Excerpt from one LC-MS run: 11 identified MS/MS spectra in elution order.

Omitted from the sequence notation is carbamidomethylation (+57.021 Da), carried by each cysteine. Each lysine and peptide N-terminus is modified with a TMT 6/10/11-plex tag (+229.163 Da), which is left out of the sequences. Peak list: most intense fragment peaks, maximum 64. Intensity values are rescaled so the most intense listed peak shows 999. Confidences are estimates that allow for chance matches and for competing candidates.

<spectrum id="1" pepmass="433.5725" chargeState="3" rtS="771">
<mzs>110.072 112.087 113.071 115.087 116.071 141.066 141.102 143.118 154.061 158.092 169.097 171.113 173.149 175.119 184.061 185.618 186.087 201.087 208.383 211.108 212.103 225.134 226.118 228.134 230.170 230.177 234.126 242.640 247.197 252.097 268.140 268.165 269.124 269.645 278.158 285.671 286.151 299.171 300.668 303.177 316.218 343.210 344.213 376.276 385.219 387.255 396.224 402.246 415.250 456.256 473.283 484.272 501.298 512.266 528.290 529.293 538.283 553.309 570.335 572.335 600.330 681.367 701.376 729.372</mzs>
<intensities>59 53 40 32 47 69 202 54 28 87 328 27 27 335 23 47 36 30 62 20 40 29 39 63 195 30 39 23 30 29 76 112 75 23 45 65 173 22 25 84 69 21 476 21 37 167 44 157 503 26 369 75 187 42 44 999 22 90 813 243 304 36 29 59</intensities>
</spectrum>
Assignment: NANAEPAVQR, firm, 99%
Modified residues: only the fixed ones
Intensity explained: 85%
Bonds covered: 9 of 9
Neutral mass: 1297.696 Da
Interpreted peaks:
175.119,y1
303.177,y2
402.246,y3
473.283,y4
570.335,y5
285.671,y5 2+
344.213,b1
415.250,b2
529.293,b3
600.330,b4
729.372,b5
158.092,y1-NH3
286.151,y2-NH3
385.219,y3-NH3
456.256,y4-NH3
553.309,y5-NH3
681.367,y6-H2O
512.266,b3-NH3
316.218,a1
387.255,a2
501.298,a3
572.335,a4
701.376,a5
141.102,PA-CO internal
143.118,AV-CO internal
169.097,PA internal
171.113,AV internal
186.087,AN internal
201.087,AE internal
228.134,VQ internal
268.165,PAV internal
299.171,AVQ internal
396.224,PAVQ internal
112.087,immonium R-NH3
230.170,tag ion

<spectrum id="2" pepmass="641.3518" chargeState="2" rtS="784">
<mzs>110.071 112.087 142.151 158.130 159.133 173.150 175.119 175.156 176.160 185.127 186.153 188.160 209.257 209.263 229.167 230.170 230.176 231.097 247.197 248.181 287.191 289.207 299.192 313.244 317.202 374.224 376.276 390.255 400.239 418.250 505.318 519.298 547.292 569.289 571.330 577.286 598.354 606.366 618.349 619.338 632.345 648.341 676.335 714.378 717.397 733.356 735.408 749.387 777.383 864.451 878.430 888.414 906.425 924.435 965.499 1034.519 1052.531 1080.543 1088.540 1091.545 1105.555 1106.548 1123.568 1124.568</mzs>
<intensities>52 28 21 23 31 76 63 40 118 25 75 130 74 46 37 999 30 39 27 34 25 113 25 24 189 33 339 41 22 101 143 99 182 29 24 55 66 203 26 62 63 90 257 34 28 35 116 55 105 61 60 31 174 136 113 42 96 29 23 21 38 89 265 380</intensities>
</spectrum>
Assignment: STEETEK, firm, 99%
Modified residues: only the fixed ones
Intensity explained: 59%
Bonds covered: 6 of 6
Neutral mass: 1280.689 Da
Interpreted peaks:
376.276,y1
505.318,y2
606.366,y3
735.408,y4
864.451,y5
965.499,y6
317.202,b1
418.250,b2
547.292,b3
676.335,b4
777.383,b5
906.425,b6
717.397,y4-H2O
400.239,b2-H2O
888.414,b6-H2O
289.207,a1
390.255,a2
519.298,a3
648.341,a4
749.387,a5
878.430,a6
632.345,precursor-H2O 2+
230.170,tag ion

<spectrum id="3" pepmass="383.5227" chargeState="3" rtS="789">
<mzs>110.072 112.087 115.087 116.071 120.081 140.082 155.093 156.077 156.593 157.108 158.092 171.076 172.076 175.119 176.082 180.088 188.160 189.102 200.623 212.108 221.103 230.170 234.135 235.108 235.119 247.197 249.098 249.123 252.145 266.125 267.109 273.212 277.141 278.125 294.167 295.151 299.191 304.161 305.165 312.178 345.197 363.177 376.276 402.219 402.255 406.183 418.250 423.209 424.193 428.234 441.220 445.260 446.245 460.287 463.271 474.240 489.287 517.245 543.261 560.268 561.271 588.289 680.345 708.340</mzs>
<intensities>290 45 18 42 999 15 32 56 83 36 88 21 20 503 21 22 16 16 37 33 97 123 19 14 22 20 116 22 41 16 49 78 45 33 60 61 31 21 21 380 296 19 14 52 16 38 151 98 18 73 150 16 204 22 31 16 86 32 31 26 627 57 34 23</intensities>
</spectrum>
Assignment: DTDFEHR, firm, 99%
Modified residues: only the fixed ones
Intensity explained: 80%
Bonds covered: 6 of 6
Neutral mass: 1147.546 Da
Interpreted peaks:
175.119,y1
312.178,y2
156.593,y2 2+
441.220,y3
588.289,y4
235.108,y5 3+
345.197,b1
446.245,b2
561.271,b3
708.340,b4
157.108,y1-H2O
158.092,y1-NH3
294.167,y2-H2O
295.151,y2-NH3
423.209,y3-H2O
424.193,y3-NH3
212.108,y3-H2O 2+
428.234,b2-H2O
543.261,b3-H2O
418.250,a2
680.345,a4
249.098,EH-H2O internal
267.109,EH internal
110.072,immonium H
112.087,immonium R-NH3
120.081,immonium F
230.170,tag ion

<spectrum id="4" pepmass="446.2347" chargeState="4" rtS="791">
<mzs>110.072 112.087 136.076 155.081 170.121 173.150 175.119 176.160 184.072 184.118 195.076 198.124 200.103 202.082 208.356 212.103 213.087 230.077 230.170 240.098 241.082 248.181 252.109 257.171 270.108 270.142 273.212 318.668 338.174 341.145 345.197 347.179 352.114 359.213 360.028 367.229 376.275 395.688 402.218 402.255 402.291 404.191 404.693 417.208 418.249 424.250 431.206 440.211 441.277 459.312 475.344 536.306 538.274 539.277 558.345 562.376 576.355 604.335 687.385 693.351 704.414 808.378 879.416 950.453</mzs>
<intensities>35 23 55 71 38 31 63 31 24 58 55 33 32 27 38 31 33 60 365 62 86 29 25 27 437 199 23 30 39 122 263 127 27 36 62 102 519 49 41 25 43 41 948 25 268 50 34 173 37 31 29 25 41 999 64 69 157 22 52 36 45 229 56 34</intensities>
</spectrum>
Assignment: HGDPGDAAQQEAK, firm, 99%
Modified residues: only the fixed ones
Intensity explained: 73%
Bonds covered: 11 of 12
Neutral mass: 1780.910 Da
Interpreted peaks:
376.275,y1
576.355,y3
704.414,y4
367.229,b1
184.118,b1 2+
424.250,b2
539.277,b3
270.142,b3 2+
318.668,b4 2+
693.351,b5
347.179,b5 2+
808.378,b6
404.693,b6 2+
879.416,b7
440.211,b7 2+
950.453,b8
558.345,y3-H2O
687.385,y4-NH3
338.174,b5-H2O 2+
395.688,b6-H2O 2+
431.206,b7-H2O 2+
155.081,PG internal
200.103,AQ internal
213.087,DP internal
270.108,GDP internal
341.145,PGDA internal
110.072,immonium H
230.170,tag ion

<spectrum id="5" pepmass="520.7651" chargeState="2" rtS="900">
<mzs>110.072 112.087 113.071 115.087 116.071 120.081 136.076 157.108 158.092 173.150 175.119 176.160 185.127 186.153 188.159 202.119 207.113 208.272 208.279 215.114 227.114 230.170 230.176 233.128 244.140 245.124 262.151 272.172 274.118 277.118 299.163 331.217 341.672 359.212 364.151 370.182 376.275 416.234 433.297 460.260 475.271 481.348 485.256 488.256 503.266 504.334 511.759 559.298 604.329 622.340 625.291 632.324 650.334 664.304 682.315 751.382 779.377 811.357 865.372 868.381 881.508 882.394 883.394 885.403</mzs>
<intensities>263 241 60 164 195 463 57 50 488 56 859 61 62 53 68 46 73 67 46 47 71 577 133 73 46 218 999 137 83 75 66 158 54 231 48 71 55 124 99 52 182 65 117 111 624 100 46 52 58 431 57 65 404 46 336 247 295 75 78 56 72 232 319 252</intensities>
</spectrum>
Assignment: EGSFESR, firm, 99%
Modified residues: only the fixed ones
Intensity explained: 67%
Bonds covered: 6 of 6
Neutral mass: 1039.516 Da
Interpreted peaks:
175.119,y1
262.151,y2
625.291,y5
682.315,y6
359.212,b1
416.234,b2
503.266,b3
650.334,b4
779.377,b5
157.108,y1-H2O
158.092,y1-NH3
244.140,y2-H2O
245.124,y2-NH3
664.304,y6-H2O
485.256,b3-H2O
632.324,b4-H2O
331.217,a1
475.271,a3
622.340,a4
751.382,a5
511.759,precursor-H2O 2+
277.118,FE internal
364.151,SFE internal
112.087,immonium R-NH3
120.081,immonium F
230.170,tag ion

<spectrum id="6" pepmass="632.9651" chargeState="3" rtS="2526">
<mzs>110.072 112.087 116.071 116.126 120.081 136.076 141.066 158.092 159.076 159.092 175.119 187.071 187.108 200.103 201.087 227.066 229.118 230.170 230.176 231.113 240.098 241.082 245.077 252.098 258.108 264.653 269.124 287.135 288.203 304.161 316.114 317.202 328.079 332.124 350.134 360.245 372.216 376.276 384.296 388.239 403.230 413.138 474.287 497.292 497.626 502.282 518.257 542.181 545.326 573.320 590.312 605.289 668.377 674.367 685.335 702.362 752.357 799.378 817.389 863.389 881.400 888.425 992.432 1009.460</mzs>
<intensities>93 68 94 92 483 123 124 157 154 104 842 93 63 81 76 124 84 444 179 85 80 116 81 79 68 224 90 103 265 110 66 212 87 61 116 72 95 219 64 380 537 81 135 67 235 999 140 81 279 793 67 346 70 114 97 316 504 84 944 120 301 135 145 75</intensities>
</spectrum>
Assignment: SANAEDAQEFSDVER, firm, 99%
Modified residues: only the fixed ones
Intensity explained: 78%
Bonds covered: 14 of 14
Neutral mass: 1895.873 Da
Interpreted peaks:
175.119,y1
304.161,y2
403.230,y3
518.257,y4
605.289,y5
752.357,y6
881.400,y7
1009.460,y8
317.202,b1
388.239,b2
502.282,b3
573.320,b4
702.362,b5
817.389,b6
888.425,b7
158.092,y1-NH3
287.135,y2-NH3
863.389,y7-H2O
992.432,y8-NH3
685.335,b5-NH3
799.378,b6-H2O
360.245,a2
474.287,a3
545.326,a4
674.367,a5
159.076,DA-CO internal
187.071,DA internal
200.103,AQ internal
201.087,AE internal
227.066,ED-H2O internal
229.118,VE internal
240.098,QE-H2O internal
245.077,ED internal
258.108,QE internal
316.114,AED internal
332.124,FSD-H2O internal
350.134,FSD internal
112.087,immonium R-NH3
120.081,immonium F
230.170,tag ion

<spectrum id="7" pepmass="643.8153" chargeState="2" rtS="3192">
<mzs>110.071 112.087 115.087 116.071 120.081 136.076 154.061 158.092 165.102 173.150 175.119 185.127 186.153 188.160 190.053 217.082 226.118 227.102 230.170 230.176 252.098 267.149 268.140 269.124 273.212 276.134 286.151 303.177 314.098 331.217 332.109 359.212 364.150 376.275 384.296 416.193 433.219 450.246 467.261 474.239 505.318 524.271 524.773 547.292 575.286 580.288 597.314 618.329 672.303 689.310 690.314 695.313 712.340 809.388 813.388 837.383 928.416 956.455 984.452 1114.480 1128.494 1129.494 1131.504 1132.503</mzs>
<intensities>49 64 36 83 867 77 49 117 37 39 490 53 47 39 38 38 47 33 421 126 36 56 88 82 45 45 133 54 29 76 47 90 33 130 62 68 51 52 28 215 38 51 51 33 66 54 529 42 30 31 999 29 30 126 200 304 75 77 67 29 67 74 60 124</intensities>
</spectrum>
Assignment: EDTDFFQR, firm, 99%
Modified residues: only the fixed ones
Intensity explained: 74%
Bonds covered: 7 of 7
Neutral mass: 1285.616 Da
Interpreted peaks:
175.119,y1
303.177,y2
450.246,y3
597.314,y4
712.340,y5
813.388,y6
928.416,y7
359.212,b1
474.239,b2
575.286,b3
690.314,b4
837.383,b5
984.452,b6
158.092,y1-NH3
286.151,y2-NH3
433.219,y3-NH3
580.288,y4-NH3
695.313,y5-NH3
672.303,b4-H2O
331.217,a1
547.292,a3
809.388,a5
956.455,a6
217.082,DT internal
276.134,FQ internal
314.098,DTD-H2O internal
332.109,DTD internal
364.150,TDF internal
112.087,immonium R-NH3
120.081,immonium F
230.170,tag ion

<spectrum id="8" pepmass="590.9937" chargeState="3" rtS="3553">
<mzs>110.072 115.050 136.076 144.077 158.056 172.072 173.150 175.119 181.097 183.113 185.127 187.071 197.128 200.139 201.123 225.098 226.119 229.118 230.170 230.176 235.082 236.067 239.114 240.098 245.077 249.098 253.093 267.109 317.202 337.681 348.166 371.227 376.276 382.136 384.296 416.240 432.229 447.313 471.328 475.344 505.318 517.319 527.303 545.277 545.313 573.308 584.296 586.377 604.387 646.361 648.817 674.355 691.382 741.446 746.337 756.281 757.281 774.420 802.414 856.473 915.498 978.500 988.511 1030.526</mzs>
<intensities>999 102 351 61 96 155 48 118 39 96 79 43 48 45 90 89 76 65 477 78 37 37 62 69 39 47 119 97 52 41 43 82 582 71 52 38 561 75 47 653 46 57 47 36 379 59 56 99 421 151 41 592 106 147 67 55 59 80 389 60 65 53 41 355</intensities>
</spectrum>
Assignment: SDLEQLDHEVK, firm, 99%
Modified residues: only the fixed ones
Intensity explained: 74%
Bonds covered: 10 of 10
Neutral mass: 1769.959 Da
Interpreted peaks:
376.276,y1
475.344,y2
604.387,y3
741.446,y4
371.227,y4 2+
856.473,y5
317.202,b1
432.229,b2
545.313,b3
674.355,b4
802.414,b5
915.498,b6
1030.526,b7
584.296,b8 2+
648.817,b9 2+
586.377,y3-H2O
527.303,b3-H2O
517.319,a3
646.361,a4
774.420,a5
201.123,DL-CO internal
225.098,DH-CO internal
229.118,DL internal
239.114,HE-CO internal
249.098,HE-H2O internal
253.093,DH internal
267.109,HE internal
382.136,DHE internal
110.072,immonium H
230.170,tag ion

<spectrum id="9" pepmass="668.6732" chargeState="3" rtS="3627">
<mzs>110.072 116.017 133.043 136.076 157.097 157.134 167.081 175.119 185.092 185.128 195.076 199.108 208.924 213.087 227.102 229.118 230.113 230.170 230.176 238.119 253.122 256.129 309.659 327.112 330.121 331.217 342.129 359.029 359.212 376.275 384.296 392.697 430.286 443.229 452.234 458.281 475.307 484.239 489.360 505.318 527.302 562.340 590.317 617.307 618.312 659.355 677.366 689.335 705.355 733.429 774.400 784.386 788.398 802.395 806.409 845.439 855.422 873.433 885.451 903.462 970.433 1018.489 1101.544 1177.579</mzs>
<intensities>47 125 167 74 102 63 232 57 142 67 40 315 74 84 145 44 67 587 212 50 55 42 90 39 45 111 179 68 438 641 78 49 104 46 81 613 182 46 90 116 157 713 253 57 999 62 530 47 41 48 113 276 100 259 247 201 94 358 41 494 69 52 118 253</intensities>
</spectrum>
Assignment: EVCPSAIDPEDGEK, firm, 99%
Modified residues: only the fixed ones
Intensity explained: 82%
Bonds covered: 12 of 13
Neutral mass: 2002.998 Da
Interpreted peaks:
376.275,y1
505.318,y2
562.340,y3
677.366,y4
806.409,y5
903.462,y6
452.234,y6 2+
1018.489,y7
359.212,b1
458.281,b2
618.312,b3
802.395,b5
873.433,b6
1101.544,b8
659.355,y4-H2O
788.398,y5-H2O
885.451,y6-H2O
443.229,y6-H2O 2+
784.386,b5-H2O
855.422,b6-H2O
331.217,a1
430.286,a2
590.317,a3
774.400,a5
845.439,a6
157.097,PS-CO internal
157.134,AI-CO internal
167.081,PS-H2O internal
185.092,PS internal
185.128,AI internal
199.108,PE-CO internal
213.087,DP internal
227.102,PE internal
229.118,ID internal
238.119,PSA-H2O internal
256.129,PSA internal
342.129,DPE internal
484.239,PSAID internal
133.043,immonium C(cam)
230.170,tag ion

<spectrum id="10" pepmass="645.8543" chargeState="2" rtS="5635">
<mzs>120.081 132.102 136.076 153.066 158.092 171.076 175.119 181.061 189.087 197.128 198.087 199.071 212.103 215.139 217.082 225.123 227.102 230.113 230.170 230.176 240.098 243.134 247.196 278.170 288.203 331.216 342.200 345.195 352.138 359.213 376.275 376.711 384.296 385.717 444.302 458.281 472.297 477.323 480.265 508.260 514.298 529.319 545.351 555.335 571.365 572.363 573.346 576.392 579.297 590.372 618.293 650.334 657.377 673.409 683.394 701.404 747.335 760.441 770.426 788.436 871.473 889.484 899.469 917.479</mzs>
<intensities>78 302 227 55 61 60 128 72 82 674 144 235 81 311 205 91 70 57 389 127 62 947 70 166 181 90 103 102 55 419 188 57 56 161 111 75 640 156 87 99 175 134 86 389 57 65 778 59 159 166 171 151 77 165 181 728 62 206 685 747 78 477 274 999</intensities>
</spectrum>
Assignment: ELTQSELEL, firm, 99%
Modified residues: only the fixed ones
Intensity explained: 72%
Bonds covered: 7 of 8
Neutral mass: 1289.694 Da
Interpreted peaks:
132.102,y1
359.213,b1
472.297,b2
573.346,b3
701.404,b4
788.436,b5
917.479,b6
243.134,y2-H2O
555.335,b3-H2O
683.394,b4-H2O
770.426,b5-H2O
899.469,b6-H2O
331.216,a1
444.302,a2
545.351,a3
673.409,a4
760.441,a5
889.484,a6
189.087,SE-CO internal
197.128,LT-H2O internal
199.071,SE-H2O internal
212.103,TQ-H2O internal
215.139,LT internal
217.082,SE internal
230.113,TQ internal
230.170,tag ion

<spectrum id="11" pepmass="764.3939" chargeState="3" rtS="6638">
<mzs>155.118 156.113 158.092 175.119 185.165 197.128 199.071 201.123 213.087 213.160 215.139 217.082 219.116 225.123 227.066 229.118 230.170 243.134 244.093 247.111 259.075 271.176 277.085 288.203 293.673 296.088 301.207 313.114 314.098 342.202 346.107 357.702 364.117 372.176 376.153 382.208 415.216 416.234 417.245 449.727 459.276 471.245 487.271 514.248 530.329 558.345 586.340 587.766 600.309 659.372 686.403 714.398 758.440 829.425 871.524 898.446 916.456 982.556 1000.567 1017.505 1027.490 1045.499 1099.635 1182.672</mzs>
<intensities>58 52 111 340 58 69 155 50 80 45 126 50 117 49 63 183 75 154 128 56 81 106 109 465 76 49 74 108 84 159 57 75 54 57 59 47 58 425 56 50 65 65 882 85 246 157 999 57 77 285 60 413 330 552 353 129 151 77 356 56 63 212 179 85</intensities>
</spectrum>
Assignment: ADAVQDSEM[Oxidation]VELVELEIR, firm, 99%
Modified residues: oxidation on M9
Intensity explained: 89%
Bonds covered: 17 of 17
Neutral mass: 2290.160 Da
Interpreted peaks:
175.119,y1
288.203,y2
417.245,y3
530.329,y4
659.372,y5
758.440,y6
871.524,y7
1000.567,y8
1099.635,y9
301.207,b1
416.234,b2
487.271,b3
586.340,b4
714.398,b5
829.425,b6
916.456,b7
1045.499,b8
158.092,y1-NH3
271.176,y2-NH3
982.556,y8-H2O
1182.672,y10-CH4SO
898.446,b7-H2O
1027.490,b8-H2O
459.276,a3
558.345,a4
686.403,a5
1017.505,a8
185.165,LV-CO internal
199.071,SE-H2O internal
201.123,VE-CO internal
213.160,LV internal
215.139,EL-CO internal
217.082,SE internal
219.116,M[Oxidation]V-CO internal
225.123,EL-H2O internal
229.118,VE internal
243.134,EL internal
244.093,QD internal
247.111,M[Oxidation]V internal
259.075,EM[Oxidation]-H2O internal
277.085,EM[Oxidation] internal
342.202,VEL internal
346.107,SEM[Oxidation]-H2O internal
364.117,SEM[Oxidation] internal
372.176,ELE internal
376.153,EM[Oxidation]V internal
471.245,ELVE internal
230.170,tag ion

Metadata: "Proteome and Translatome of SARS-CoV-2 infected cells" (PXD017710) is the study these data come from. Species sampled: Homo sapiens. Recorded for this sample: run type: fraction series; material: cells; fraction: 1. The protease here was trypsin. Instrument: Q Exactive HF, HCD.